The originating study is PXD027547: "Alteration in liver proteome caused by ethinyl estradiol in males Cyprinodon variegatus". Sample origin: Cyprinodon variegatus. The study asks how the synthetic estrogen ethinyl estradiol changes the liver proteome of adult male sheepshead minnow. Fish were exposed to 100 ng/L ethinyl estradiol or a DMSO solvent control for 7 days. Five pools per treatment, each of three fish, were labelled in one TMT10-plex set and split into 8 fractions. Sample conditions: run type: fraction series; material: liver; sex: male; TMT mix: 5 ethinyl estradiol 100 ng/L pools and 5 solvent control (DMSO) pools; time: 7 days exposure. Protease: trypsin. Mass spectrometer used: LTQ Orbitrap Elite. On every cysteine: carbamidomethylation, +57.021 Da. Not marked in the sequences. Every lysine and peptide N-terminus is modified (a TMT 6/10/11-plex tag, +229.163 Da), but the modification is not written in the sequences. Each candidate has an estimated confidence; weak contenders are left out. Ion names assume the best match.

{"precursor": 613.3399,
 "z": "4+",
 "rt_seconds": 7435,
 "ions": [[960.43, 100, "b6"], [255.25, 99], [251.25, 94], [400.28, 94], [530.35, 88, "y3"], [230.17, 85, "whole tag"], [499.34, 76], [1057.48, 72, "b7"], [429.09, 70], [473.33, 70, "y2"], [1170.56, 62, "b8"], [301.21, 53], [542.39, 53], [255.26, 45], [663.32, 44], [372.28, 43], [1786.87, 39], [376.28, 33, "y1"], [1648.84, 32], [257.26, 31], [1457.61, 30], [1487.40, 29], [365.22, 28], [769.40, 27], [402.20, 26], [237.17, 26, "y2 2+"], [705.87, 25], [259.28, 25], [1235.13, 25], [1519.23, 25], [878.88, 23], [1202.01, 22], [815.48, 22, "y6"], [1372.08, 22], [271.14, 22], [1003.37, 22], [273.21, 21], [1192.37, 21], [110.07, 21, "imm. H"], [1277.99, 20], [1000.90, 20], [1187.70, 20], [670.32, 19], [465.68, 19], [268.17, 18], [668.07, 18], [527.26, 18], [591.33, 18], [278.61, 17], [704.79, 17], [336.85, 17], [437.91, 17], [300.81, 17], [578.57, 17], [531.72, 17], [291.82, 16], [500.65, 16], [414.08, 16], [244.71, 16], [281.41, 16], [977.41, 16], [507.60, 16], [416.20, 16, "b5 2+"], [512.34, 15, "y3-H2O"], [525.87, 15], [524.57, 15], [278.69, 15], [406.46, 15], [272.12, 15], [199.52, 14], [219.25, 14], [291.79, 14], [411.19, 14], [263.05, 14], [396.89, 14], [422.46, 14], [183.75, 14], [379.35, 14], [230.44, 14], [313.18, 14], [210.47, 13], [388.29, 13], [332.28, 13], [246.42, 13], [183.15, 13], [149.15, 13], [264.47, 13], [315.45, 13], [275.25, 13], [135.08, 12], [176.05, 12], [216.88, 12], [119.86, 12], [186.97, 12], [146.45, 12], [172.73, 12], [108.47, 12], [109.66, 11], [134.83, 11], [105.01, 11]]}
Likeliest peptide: DM[+15.9949]TTHEPLPGIVVGDIGPK [90%]
Backbone bonds with an ion: 8 of 18
Neutral mass: 2449.330 Da
Residues whose order the peaks leave open: D1-H5, P9-V13, G14-I16